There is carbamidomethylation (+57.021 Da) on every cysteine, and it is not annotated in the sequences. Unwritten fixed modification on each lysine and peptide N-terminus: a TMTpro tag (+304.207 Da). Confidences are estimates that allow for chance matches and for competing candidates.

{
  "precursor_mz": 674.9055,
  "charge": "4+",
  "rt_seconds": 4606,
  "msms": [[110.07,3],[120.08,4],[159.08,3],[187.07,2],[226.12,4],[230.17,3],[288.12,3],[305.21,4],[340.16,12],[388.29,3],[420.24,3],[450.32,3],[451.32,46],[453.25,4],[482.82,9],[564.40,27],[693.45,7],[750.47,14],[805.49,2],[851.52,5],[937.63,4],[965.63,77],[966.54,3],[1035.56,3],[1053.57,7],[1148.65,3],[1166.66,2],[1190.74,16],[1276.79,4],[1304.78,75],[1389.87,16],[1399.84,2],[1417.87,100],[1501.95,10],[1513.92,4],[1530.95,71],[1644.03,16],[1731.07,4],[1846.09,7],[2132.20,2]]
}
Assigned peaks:
451.32  y1
564.40  y2
693.45  y3
750.47  y4
851.52  y5
966.54  y6
1053.57  y7
1166.66  y8
420.24  b1
965.63  b3
1190.74  b5
1304.78  b6
1417.87  b7
1530.95  b8
1644.03  b9
1731.07  b10
1846.09  b11
1035.56  y7-H2O
1148.65  y8-H2O
1399.84  b7-H2O
1513.92  b8-NH3
937.63  a3
1276.79  a6
1389.87  a7
159.08  internal-TG
187.07  internal-GE
226.12  internal-PQ
288.12  internal-TGE
340.16  internal-PQN
453.25  internal-PQNL
305.21  whole tag
Peptide: DLKPQNLLISDTGELK
Certainty: confident
Mods: only the fixed ones
Formula: C102[13C]21H209N23[15N]6O36
Calculated monoisotopic mass: 2695.5942 Da
Matched intensity: 93%
Backbone bonds with an ion: 13 of 15
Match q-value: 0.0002
Precursor neutral mass: 2695.593 Da
Order not shown by the fragments: L2-K3, P4-Q5

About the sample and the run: The biological material was derived from Rattus norvegicus. The sample: material: hippocampus; time: aged (70 weeks old at start); tmt mix: ethanol gavage and water gavage rats; fraction: 8. Cleavage enzyme: trypsin. The instrument in this experiment was Q Exactive HF.